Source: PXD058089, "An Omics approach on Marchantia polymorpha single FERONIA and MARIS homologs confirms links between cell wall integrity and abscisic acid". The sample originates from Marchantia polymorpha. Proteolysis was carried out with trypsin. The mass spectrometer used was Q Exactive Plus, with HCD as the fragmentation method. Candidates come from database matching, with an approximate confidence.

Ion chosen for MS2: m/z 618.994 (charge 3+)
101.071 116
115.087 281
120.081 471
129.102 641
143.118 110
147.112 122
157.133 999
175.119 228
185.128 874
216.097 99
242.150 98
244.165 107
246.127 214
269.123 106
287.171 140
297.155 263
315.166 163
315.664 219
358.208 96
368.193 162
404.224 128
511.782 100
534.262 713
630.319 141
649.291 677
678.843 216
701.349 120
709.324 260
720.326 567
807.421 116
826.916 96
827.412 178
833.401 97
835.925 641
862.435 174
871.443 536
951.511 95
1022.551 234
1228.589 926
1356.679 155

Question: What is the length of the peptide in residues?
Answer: It has 19 residues.

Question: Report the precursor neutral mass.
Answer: 1853.960 Da, i.e. (m/z − 1.00728) × 3.

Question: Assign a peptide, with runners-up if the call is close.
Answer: {"IAGGTVKPSPNLADGSQSR": "99%"}

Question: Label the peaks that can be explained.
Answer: 157.133: a2 | 1228.589: y12 | 185.128: b2 | 534.262: y5 | 649.291: y6 | 835.925: y17^2+ | 720.326: y7 | 871.443: y18^2+ | 175.119: y1 | 678.843: y13^2+ | 827.412: y17-NH3^2+ | 862.435: y18-H2O^2+ | 315.166: internal-GGTV | 1356.679: y13 | 101.071: immonium Q | 807.421: y16^2+ | 511.782: b11^2+ | 216.097: internal-SQ | 242.150: b3 | 826.916: y17-H2O^2+

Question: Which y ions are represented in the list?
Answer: y1, y5, y6, y7, y12, y13, y16, y17 and y18.

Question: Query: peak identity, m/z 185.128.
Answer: m/z 185.128 represents b2, namely the first 2 residues (IA), charge 1+.

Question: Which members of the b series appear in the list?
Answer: b2, b3 and b11.